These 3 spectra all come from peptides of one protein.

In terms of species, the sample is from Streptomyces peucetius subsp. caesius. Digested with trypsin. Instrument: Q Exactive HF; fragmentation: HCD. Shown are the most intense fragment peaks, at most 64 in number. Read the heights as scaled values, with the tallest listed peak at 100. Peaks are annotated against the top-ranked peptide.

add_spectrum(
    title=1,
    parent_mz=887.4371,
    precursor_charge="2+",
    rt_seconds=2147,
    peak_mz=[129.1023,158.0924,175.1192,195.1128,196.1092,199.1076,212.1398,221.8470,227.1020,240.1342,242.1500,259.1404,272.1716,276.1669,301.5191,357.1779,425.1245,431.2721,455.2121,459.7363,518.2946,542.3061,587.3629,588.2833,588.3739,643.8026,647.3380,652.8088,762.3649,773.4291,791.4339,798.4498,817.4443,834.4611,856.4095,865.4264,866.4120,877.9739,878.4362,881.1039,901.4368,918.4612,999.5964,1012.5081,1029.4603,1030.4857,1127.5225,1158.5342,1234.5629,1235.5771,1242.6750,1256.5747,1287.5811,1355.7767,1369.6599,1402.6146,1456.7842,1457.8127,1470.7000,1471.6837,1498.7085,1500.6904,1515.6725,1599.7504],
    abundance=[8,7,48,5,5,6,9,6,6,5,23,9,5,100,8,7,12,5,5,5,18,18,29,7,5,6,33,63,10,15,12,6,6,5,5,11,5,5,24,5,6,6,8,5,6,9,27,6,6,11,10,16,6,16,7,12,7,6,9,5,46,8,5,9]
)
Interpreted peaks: y1 +R 175.1192, y2 +T 276.1669, y4 +LE 518.2946, y5 +E 647.3380, y6 +D 762.3649, y7 +R 918.4612, y7 2+ 459.7363, y9 2+ +QE 588.2833, y10 2+ +E 652.8088, b3 +AGI 242.1500, b8 856.4095, b9 +R 1012.5081, b11 +DE 1256.5747, b12 +L 1369.6599, b13 +E 1498.7085, b14 +T 1599.7504, y1-NH3 158.0924, y2-NH3 259.1404, y7-NH3 901.4368, y8-NH3 1030.4857, y9-NH3 1158.5342, y10-NH3 1287.5811, y10-H2O 2+ 643.8026, y11-NH3 1402.6146, a13 1470.7000, p-H2O 2+ 878.4362
Proposed peptides:
1) AGILDEQERDELETR (99%)

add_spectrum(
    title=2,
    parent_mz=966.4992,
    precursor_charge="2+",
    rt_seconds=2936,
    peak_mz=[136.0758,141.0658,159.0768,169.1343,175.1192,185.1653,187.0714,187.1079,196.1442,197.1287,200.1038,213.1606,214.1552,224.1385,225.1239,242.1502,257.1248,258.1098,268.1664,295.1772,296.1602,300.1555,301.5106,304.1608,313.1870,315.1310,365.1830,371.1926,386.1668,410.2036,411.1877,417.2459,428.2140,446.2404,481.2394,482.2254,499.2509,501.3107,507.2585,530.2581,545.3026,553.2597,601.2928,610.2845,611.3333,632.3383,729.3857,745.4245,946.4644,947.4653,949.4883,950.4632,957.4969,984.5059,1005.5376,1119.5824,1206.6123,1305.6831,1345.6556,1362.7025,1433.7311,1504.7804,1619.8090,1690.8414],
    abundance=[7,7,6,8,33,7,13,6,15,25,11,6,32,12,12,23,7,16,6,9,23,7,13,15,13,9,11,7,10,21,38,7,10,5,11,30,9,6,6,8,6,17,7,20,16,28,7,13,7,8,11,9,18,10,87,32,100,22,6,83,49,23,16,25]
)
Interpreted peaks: y1 +R 175.1192, y2 +E 304.1608, y3 +I 417.2459, y4 +Q 545.3026, y5 +S 632.3383, y6 +L 745.4245, y8 +PY 1005.5376, y9 +N 1119.5824, y10 +S 1206.6123, y11 +V 1305.6831, y12 +G 1362.7025, y13 +A 1433.7311, y14 +A 1504.7804, y15 +D 1619.8090, y16 +A 1690.8414, b2 +QL 242.1502, b3 +A 313.1870, b4 +D 428.2140, b5 +A 499.2509, b2-H2O 224.1385, b2-NH3 225.1239, b3-H2O 295.1772, b3-NH3 296.1602, b4-H2O 410.2036, b4-NH3 411.1877, b5-H2O 481.2394, b5-NH3 482.2254, b6-NH3 553.2597, b7-NH3 610.2845, a2 214.1552, p-H2O 2+ 957.4969, AD-CO internal 159.0768, AD internal 187.0714, VS internal 187.1079, AAG internal 200.1038, ADA internal 258.1098, LAD internal 300.1555, DAAG internal 315.1310, QIE internal 371.1926, imm(Y) 136.0758
Proposed peptides:
1) QLADAAGVSNPYLSQIER (99%)

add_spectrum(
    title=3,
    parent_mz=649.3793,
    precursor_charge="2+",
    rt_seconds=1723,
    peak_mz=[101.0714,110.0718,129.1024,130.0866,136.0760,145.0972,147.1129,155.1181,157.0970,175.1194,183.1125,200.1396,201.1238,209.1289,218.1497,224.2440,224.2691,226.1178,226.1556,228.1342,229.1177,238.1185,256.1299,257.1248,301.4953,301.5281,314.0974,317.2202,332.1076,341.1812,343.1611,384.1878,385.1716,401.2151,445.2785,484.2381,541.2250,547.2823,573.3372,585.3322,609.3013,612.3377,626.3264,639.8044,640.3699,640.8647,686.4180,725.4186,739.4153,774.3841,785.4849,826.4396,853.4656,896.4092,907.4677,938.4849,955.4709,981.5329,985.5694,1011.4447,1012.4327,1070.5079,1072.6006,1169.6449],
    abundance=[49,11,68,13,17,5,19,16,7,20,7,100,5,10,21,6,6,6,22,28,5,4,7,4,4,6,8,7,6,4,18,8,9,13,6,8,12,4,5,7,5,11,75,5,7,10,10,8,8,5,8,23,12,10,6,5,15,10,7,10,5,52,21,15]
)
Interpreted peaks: y1 +K 147.1129, y2 +A 218.1497, y3 +V 317.2202, y4 +Q 445.2785, y5 +Q 573.3372, y6 +L 686.4180, y7 +V 785.4849, y9 +AE 985.5694, y10 +S 1072.6006, y11 +P 1169.6449, y11 2+ 585.3322, b2 +KP 226.1556, b6 612.3377, b7 +L 725.4186, b8 +Q 853.4656, b9 +Q 981.5329, y1-H2O 129.1024, y1-NH3 130.0866, y2-H2O 200.1396, y2-NH3 201.1238, b2-NH3 209.1289, p-H2O 2+ 640.3699, p-NH3 2+ 640.8647, PSA-H2O internal 238.1185, PSA internal 256.1299, PSAE internal 385.1716, PSAEV internal 484.2381, imm(Q) 101.0714
Proposed peptides:
1) KPSAEVLQQVAK (99%)

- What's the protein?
  Helix-turn-helix domain-containing protein (OGH68_16725, A0ABY6IB67).

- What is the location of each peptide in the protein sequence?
  QLADAAGVSNPYLSQIER (26-43), KPSAEVLQQVAK (47-58), AGILDEQERDELETR (71-85).

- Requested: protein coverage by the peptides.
  45 of 159 amino acid residues (28%).